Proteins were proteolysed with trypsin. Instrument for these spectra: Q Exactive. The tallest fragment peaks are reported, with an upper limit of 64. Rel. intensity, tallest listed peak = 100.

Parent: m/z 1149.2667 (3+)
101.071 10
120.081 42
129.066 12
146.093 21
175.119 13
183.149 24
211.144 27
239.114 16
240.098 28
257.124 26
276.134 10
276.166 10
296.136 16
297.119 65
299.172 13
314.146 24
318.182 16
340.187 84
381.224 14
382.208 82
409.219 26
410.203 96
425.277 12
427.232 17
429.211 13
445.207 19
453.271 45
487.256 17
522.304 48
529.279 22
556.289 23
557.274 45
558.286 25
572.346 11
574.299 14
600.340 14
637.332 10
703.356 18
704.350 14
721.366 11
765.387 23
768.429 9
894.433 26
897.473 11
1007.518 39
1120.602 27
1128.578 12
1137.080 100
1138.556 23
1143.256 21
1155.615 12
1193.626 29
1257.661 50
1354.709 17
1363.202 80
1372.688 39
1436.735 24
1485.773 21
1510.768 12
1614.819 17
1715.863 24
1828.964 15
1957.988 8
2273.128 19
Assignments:
1137.080: y19 2+
410.203: b4-NH3
340.187: int PLE
1363.202: y23 2+
297.119: b3-NH3
1257.661: y10
522.304: y4
557.274: b5-NH3
453.271: int PLEL
120.081: imm F
1007.518: y8
1372.688: y11
1193.626: y20 2+
240.098: b2-NH3
1120.602: y9
211.144: int PL
894.433: y7
409.219: b4-H2O
257.124: b2
1436.735: y24 2+
314.146: b3
183.149: int PL-CO
1715.863: y14
765.387: y6
556.289: b5-H2O
1143.256: parent-H2O 3+
1485.773: y12
445.207: int PAFE
703.356: b6-H2O
1614.819: y13
427.232: b4
487.256: int FPLE
318.182: int GLF
239.114: b2-H2O
296.136: b3-H2O
574.299: b5
299.172: int QGL
175.119: y1
1155.615: b10-H2O
721.366: b6
101.071: a1
276.166: y2
637.332: y5
1957.988: y16
Ranking:
#1 QQGLFFPLELPAFELTEIDHLLEQDFVTR (confidence 0.99)
Molecular formula: C161H241N37O47
Calculated monoisotopic mass: 3444.7606 Da
Mass error: +5.1 ppm
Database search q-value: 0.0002